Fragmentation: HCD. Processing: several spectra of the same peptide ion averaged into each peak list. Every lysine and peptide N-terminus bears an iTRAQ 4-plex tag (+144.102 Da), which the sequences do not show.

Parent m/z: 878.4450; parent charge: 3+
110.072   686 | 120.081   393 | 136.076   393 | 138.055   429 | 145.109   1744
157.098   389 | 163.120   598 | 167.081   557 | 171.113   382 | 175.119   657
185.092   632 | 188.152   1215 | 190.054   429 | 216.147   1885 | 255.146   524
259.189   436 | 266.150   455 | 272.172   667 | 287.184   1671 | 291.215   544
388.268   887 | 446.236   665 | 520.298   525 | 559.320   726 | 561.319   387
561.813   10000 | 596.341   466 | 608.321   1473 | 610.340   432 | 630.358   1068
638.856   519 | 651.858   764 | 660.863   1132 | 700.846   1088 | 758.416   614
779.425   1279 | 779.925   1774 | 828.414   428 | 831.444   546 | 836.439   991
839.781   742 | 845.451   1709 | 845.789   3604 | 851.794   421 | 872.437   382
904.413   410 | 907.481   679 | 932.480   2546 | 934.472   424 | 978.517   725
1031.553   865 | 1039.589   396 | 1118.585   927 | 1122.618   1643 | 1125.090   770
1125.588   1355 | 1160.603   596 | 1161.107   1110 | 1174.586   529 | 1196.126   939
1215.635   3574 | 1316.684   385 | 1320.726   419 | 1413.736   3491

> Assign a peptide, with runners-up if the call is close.
1. AAPPRPGTFT[+79.9663]PTPSVSSQALSSPR 98%

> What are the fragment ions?
mz,ion
561.813,b10-H3PO4²⁺
845.789,p-H3PO4³⁺
1215.635,y12
1413.736,y14
932.480,y9
216.147,b1
145.109,whole tag
845.451,y8
287.184,b2
1122.618,b10-H3PO4
608.321,y12²⁺
1125.588,y22-H3PO4²⁺ 13C
188.152,a1
660.863,b12-H3PO4²⁺
1161.107,y23-H3PO4²⁺ 13C
700.846,b12-H2O²⁺
630.358,y6
1118.585,y11
1031.553,y10
1125.090,y22-H3PO4²⁺
559.320,y5
272.172,y2
446.236,y4
175.119,y1
185.092,int PS
758.416,y7
1160.603,y23-H3PO4²⁺
167.081,int PS-H2O
520.298,b9²⁺
255.146,y2-NH3
266.150,int APP
259.189,a2
610.340,b11-H3PO4²⁺
828.414,y8-NH3
1320.726,b12-H3PO4
1039.589,b9
120.081,immonium F
157.098,int PS-CO
1316.684,y13
872.437,p-H2O³⁺

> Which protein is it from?
Endothelial cell-selective adhesion molecule (Esam, Q925F2), residues 327 to 350.

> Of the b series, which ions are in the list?
b1, b2 and b9.

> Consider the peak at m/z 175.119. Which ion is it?
The ion at m/z 175.119 is y1, corresponding to the last residue (R), charge 1+.